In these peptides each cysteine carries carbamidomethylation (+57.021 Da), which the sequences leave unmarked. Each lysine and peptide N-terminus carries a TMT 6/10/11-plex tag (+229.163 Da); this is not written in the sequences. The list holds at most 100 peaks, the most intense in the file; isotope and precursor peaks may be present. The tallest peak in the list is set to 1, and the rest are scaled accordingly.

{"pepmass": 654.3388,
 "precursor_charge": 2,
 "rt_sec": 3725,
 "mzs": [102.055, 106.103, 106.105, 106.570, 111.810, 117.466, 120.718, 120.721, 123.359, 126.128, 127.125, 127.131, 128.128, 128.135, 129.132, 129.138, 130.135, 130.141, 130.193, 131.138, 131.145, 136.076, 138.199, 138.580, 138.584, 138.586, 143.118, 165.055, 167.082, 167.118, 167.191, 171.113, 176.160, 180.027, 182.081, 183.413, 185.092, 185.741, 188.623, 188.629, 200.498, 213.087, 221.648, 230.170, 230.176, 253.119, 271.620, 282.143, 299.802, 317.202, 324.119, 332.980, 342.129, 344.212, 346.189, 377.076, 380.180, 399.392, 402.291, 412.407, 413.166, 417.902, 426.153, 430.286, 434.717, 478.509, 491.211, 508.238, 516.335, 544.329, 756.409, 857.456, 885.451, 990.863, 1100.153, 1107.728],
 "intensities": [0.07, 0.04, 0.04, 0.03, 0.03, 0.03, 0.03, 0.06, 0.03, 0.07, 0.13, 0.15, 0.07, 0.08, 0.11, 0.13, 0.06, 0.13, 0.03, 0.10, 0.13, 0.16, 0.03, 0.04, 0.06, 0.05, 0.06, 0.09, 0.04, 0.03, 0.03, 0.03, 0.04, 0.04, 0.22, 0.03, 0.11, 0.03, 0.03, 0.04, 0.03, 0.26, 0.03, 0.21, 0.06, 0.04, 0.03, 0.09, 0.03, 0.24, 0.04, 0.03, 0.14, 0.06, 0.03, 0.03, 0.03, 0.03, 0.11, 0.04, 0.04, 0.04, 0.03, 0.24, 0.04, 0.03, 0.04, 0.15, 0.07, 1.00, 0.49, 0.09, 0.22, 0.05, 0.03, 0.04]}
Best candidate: SINPDEAVAY (confidence 99%)
Chemical formula: C55[13C]4H91N12[15N]O20; Monoisotopic mass: 1306.6608 Da; Precursor mass error: +1.7 ppm; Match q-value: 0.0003; Cleavage: one end was not made by the enzyme; Order not shown by the fragments: P4-D5, A7-V8
Ion assignments: imm E (102.055); reporter (126.128); reporter (127.125); reporter (127.131); reporter (128.128); reporter (128.135); reporter (129.132); reporter (129.138); reporter (130.135); reporter (130.141); reporter (131.138); reporter (131.145); imm Y (136.076); int. AV-CO (143.118); int. AV (171.113); y1 (182.081); int. PD-CO (185.092); int. PD (213.087); tag ion (230.170); y2 (253.119); b1 (317.202); int. PDE-H2O (324.119); int. PDE (342.129); a2 (402.291); int. PDEA (413.166); b2 (430.286); a3 (516.335); b3 (544.329); b5 (756.409); a6 (857.456); b6 (885.451)

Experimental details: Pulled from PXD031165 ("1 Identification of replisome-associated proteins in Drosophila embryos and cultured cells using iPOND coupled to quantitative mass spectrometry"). Origin (species): Drosophila melanogaster. Sample conditions: material: whole embryos; time: 3-5 h after egg laying (post-MZT); extract: iPOND streptavidin pull-down of EdU-labelled nascent chromatin; multiplexed conditions: EdU pulse and thymidine chase replicates. Protein cleavage by trypsin. Precursors were fragmented using HCD.